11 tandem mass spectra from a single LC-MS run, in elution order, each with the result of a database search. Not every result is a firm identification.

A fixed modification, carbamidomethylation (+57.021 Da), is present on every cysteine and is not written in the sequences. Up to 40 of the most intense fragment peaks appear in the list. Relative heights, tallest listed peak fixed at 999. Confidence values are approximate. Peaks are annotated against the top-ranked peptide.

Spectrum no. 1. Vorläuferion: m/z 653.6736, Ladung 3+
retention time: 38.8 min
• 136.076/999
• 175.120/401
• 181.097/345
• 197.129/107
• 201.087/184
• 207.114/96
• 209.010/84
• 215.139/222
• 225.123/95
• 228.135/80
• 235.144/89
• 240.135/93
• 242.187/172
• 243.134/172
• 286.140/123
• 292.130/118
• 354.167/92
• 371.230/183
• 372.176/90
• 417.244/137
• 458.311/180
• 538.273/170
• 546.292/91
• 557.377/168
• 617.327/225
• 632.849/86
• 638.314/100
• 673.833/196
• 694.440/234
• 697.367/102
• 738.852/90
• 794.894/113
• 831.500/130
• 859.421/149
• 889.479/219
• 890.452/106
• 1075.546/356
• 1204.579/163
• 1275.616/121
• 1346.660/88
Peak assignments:
- y(1)+, 175.12
- y(3)+, 417.24
- y(4)+, 546.29
- y(5)+, 617.33
- y(8)+, 889.48
- y(10)+, 1075.55
- y(10)++, 538.27
- y(11)+, 1204.58
- y(12)+, 1275.62
- y(12)++, 638.31
- y(13)+, 1346.66
- y(13)++, 673.83
- y(15)++, 794.89
- y(16)++, 859.42
- b(2)+, 242.19
- b(3)+, 371.23
- EA internal, 201.09
- EL-CO internal, 215.14
- EL-H2O internal, 225.12
- EL internal, 243.13
- ELE-H2O internal, 354.17
- ELE internal, 372.18
Leading candidate: LKELEAAEGEGSKAELER
Chance of being right: 99%
Not ruled out: none found

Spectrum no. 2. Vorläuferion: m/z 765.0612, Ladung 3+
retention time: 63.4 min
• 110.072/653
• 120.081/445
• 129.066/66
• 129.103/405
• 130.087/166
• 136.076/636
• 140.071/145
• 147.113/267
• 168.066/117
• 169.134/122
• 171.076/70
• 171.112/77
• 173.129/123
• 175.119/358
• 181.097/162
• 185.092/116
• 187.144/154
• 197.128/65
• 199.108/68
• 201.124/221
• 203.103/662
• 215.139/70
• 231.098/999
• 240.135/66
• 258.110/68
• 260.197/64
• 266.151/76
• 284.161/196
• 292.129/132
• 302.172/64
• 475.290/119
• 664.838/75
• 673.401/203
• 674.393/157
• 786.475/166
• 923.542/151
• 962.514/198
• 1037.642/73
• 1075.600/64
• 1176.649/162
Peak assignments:
- y(1)+, 147.11
- y(2)+, 260.20
- y(4)+, 475.29
- y(8)+, 962.51
- y(9)+, 1075.60
- y(10)+, 1176.65
- b(2)+, 231.10
- y(1)-H2O+, 129.10
- y(1)-NH3+, 130.09
- a(2)+, 203.10
- IST-H2O internal, 284.16
- IST internal, 302.17
Leading candidate: TEISTLSGQEATLTEKESQLK
Chance of being right: 90%
Not ruled out: none found

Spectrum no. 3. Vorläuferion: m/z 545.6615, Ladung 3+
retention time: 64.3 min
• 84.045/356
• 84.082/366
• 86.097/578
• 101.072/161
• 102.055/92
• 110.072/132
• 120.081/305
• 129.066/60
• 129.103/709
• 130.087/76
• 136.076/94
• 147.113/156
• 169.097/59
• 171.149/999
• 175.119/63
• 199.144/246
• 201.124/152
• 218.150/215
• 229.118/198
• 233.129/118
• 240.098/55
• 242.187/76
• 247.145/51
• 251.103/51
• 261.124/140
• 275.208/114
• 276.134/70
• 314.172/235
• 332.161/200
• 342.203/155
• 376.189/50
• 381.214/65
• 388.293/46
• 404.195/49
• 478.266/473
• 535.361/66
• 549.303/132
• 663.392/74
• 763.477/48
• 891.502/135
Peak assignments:
- y(1)+, 147.11
- y(2)+, 275.21
- y(3)+, 388.29
- y(4)+, 535.36
- y(6)+, 763.48
- y(1)-H2O+, 129.10
- y(1)-NH3+, 130.09
- E-H2O immonium, 84.05
- K-NH3 immonium, 84.08
- L/I immonium, 86.10
- Q immonium, 101.07
- E immonium, 102.06
- F immonium, 120.08
Leading candidate: KVFQQQLEVFLKK
Chance of being right: 90%
Not ruled out: none found
Likely also present: VVDLLAPYAK, 2+, precursor 544.82. Ions: b(2)+ 199.14, y(2)+ 218.15, b(3)+ 314.17, y(3)+ 381.21, y(4)+ 478.27, y(5)+ 549.30

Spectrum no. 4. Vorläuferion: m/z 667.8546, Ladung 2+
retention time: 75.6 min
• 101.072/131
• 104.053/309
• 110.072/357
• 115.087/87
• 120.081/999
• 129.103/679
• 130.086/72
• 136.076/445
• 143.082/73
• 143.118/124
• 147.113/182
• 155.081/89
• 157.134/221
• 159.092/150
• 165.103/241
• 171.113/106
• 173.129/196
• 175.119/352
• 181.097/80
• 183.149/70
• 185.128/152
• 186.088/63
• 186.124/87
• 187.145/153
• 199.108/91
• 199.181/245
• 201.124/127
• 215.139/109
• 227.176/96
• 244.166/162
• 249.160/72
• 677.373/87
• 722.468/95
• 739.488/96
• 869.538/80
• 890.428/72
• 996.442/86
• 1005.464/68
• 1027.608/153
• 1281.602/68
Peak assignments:
- y(1)+, 175.12
- y(6)+, 722.47
- y(7)+, 869.54
- y(9)+, 1027.61
- H immonium, 110.07
- F immonium, 120.08
Leading candidate: FCGTFAILHIR
Chance of being right: 90%
Not ruled out: none found

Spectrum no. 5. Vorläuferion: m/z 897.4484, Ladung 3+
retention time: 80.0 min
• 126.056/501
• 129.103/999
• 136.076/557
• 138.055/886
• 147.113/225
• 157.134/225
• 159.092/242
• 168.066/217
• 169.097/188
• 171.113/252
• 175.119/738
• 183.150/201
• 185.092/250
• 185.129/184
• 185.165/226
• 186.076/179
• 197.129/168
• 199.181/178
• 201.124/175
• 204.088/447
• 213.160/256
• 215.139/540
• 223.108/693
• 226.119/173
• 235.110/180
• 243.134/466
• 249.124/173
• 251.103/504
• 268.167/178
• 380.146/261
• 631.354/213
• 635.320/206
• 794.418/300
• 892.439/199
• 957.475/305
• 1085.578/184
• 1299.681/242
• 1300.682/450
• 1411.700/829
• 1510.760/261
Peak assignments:
- y(1)+, 175.12
- y(6)+, 631.35
- y(7)+, 794.42
- y(8)+, 957.48
- y(9)+, 1085.58
- y(12)+, 1411.70
- y(13)+, 1510.76
- b(2)+, 243.13
- a(2)+, 215.14
- Y immonium, 136.08
Leading candidate: IEFDTFGELKVPNDKYYGAQTVR
Chance of being right: 90%
Not ruled out: none found

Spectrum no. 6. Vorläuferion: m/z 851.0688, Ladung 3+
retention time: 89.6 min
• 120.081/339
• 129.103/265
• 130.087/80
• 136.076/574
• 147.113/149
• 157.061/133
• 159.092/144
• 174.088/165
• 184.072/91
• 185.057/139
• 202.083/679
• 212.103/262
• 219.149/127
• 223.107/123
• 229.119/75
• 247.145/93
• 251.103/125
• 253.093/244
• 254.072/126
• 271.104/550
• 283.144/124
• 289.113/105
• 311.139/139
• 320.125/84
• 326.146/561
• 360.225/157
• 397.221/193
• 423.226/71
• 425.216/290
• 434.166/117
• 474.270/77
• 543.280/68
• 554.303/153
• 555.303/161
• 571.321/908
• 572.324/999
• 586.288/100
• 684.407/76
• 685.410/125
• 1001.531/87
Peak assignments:
- y(1)+, 147.11
- y(3)+, 423.23
- y(4)+, 586.29
- b(5)+, 543.28
- y(1)-H2O+, 129.10
- y(1)-NH3+, 130.09
- F immonium, 120.08
- Y immonium, 136.08
Leading candidate: AKDLDPTNMTYMTNQAAVYFEK
Chance of being right: 60%
Not ruled out: other - 40%

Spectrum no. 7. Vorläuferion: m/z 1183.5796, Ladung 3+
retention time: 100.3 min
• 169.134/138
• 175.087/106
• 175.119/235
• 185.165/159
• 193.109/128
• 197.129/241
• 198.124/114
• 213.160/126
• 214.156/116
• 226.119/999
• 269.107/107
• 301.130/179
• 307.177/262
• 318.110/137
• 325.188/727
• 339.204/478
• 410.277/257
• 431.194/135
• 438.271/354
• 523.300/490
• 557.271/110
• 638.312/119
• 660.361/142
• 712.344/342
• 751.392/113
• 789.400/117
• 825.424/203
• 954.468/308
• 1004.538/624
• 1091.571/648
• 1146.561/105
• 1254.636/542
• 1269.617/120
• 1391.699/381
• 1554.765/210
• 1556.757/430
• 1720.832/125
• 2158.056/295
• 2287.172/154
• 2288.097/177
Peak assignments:
- y(1)+, 175.12
- y(6)+, 638.31
- y(7)+, 751.39
- y(10)+, 1004.54
- y(11)+, 1091.57
- y(12)+, 1254.64
- y(13)+, 1391.70
- y(14)+, 1554.77
- b(2)+, 197.13
- b(3)+, 325.19
- b(4)+, 438.27
- y(15)-H2O++, 825.42
- b(3)-H2O+, 307.18
- a(2)+, 169.13
- a(4)+, 410.28
- VI-CO internal, 185.17
- PQ-CO internal, 198.12
- VI internal, 213.16
- PQ internal, 226.12
- YH internal, 301.13
- PQI internal, 339.20
Leading candidate: VPQIPFGSSVHIEPYTELYHYSPGVITSSSTR
Chance of being right: 90%
Not ruled out: none found

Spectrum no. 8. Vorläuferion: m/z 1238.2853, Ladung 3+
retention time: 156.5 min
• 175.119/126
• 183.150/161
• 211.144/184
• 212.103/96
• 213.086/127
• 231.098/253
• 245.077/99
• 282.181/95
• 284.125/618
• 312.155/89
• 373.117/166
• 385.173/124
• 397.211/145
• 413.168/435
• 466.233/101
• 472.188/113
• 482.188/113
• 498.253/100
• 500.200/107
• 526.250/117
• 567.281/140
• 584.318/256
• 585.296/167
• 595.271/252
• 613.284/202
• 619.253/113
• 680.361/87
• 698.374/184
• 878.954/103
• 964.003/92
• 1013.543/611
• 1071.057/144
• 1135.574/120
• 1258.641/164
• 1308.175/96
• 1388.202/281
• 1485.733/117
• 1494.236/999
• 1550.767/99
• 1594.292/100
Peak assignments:
- y(1)+, 175.12
- y(6)+, 584.32
- y(16)++, 878.95
- y(18)++, 964.00
- y(19)++, 1013.54
- y(20)++, 1071.06
- y(21)++, 1135.57
- y(23)++, 1258.64
- y(24)++, 1308.18
- y(25)++, 1388.20
- y(27)++, 1494.24
- y(28)++, 1550.77
- y(29)++, 1594.29
- b(2)+, 211.14
- b(3)+, 282.18
- b(4)+, 397.21
- b(5)+, 526.25
- b(6)+, 613.28
- y(6)-NH3+, 567.28
- y(27)-NH3++, 1485.73
- b(6)-H2O+, 595.27
- a(2)+, 183.15
- a(5)+, 498.25
- PD internal, 213.09
- ET internal, 231.10
- DE internal, 245.08
- PAD internal, 284.13
- PDC internal, 373.12
- PADE internal, 413.17
- PDCV internal, 472.19
- PADES internal, 500.20
- PDCVF internal, 619.25
Leading candidate: LPADESLPDCVFVEDVAVVCEETALITRPGAPSR
Chance of being right: 90%
Not ruled out: none found

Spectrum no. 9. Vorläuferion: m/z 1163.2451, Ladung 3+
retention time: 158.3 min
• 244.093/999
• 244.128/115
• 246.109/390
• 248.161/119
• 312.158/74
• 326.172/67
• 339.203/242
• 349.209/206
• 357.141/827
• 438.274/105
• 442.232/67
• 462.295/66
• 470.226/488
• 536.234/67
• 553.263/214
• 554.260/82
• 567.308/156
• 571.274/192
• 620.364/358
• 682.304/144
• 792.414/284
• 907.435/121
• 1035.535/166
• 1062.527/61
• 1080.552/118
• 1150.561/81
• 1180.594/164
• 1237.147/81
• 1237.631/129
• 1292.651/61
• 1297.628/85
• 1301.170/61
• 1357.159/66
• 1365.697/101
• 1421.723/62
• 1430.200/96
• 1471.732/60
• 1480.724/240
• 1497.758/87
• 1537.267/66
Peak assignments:
- y(4)+, 567.31
- b(3)+, 244.13
Leading candidate: AATFPLQVLGFEIDALNSVQFSNHTGYPHWK
Chance of being right: 60%
Not ruled out: other - 40%

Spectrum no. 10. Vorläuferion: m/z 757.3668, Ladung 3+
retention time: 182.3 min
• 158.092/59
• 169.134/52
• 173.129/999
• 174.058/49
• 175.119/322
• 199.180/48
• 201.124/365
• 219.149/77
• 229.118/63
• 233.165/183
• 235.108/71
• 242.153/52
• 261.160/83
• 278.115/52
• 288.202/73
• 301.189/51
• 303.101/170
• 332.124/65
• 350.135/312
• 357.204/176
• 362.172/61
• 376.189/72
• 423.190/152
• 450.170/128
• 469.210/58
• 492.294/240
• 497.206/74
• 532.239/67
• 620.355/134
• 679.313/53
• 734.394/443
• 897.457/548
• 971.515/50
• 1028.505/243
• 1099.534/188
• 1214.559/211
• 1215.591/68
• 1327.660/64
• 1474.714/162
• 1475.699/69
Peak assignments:
- y(1)+, 175.12
- y(2)+, 288.20
- y(4)+, 492.29
- y(5)+, 620.36
- y(6)+, 734.39
- y(7)+, 897.46
- y(8)+, 1028.51
- y(9)+, 1099.53
- y(10)+, 1214.56
- y(11)+, 1327.66
- y(12)+, 1474.71
- b(2)+, 201.12
- y(1)-NH3+, 158.09
- b(5)-H2O+, 532.24
- b(6)-H2O+, 679.31
- a(2)+, 173.13
- LD internal, 229.12
- IF-CO internal, 233.17
- FS internal, 235.11
- IF internal, 261.16
- YN internal, 278.12
- FSD-H2O internal, 332.12
- FSD internal, 350.14
- DFV internal, 362.17
- FLD internal, 376.19
- FSDF internal, 497.21
Leading candidate: SIFSDFVFLDAMYNQGFIR
Chance of being right: 99%
Not ruled out: none found

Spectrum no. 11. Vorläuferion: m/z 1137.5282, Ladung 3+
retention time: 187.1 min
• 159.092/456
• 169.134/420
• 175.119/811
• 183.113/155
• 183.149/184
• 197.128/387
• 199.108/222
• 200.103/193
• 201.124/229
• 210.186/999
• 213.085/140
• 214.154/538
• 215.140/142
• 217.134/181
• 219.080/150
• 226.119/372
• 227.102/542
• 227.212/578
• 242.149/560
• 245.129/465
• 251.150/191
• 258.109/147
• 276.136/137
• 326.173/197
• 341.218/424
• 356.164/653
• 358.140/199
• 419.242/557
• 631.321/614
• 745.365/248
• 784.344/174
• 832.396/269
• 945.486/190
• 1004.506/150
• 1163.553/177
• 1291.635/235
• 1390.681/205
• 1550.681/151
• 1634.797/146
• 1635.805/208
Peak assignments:
- y(1)+, 175.12
- y(3)+, 419.24
- y(5)+, 631.32
- y(6)+, 745.37
- y(7)+, 832.40
- y(8)+, 945.49
- y(10)+, 1163.55
- y(12)+, 1390.68
- y(14)+, 1634.80
- b(2)+, 242.15
- b(3)-NH3+, 356.16
- a(2)+, 214.15
- LS-H2O internal, 183.11
- PE-CO internal, 199.11
- LS internal, 201.12
- PD internal, 213.09
- LM-CO internal, 217.13
- MS internal, 219.08
- PE internal, 227.10
- LM internal, 245.13
- PDL internal, 326.17
- VQI internal, 341.22
- PEM internal, 358.14
- y(14)+ 13C, 1635.81
Leading candidate: QLMSNPEMMVQIMENPFVQSMLSNPDLMR
Chance of being right: 90%
Not ruled out: none found

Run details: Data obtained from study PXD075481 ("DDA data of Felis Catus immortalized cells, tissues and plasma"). Organism of origin: Felis catus. Resource study building a PeptideAtlas of the domestic cat proteome from immortalized feline cell lines, several tissues and serum using DDA proteomics. Tissues come from a single healthy cat, acquired as technical replicate runs; the aim is identification coverage, not comparison between groups. Experimental condition: material: brain tissue; health: healthy. The protease here was trypsin. Recorded with HCD fragmentation (instrument: Q Exactive HF).